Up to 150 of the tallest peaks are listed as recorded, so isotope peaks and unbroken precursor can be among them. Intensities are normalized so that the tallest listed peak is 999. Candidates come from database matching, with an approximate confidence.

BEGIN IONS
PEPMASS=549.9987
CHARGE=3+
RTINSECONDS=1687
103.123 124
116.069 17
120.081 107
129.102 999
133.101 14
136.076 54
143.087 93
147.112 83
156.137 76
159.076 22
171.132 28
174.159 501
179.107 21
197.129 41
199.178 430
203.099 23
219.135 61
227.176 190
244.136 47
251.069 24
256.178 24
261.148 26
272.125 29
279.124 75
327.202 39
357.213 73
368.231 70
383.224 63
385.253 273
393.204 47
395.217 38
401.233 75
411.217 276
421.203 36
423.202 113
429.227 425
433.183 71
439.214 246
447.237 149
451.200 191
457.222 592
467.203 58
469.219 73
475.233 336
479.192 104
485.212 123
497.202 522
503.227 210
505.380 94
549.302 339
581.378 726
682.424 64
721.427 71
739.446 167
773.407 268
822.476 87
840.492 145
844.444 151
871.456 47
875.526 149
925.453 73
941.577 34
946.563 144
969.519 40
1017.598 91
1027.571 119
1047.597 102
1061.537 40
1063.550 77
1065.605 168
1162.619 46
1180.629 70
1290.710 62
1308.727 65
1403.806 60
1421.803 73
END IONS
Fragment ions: a2 at 199.178 | b2 at 227.176 | int IKD at 357.213 | y3-NH3 at 368.231 | y3 at 385.253 | y5 at 581.378 | y6 at 682.424 | y7 at 739.446 | y8-H2O at 822.476 | y8 at 840.492 | y10-H2O at 1047.597 | y10 at 1065.605 | y11-H2O at 1162.619 | y11 at 1180.629 | y12-H2O at 1290.710 | y12 at 1308.727 | y13-H2O at 1403.806 | y13 at 1421.803
Candidate peptides:
1. IIIKDPQTGTPVPIR, probability 0.50
2. IIIKDPQTGTPVPLR, probability 0.50
Mass alone cannot separate the I and L versions.

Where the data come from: Protease used: trypsin.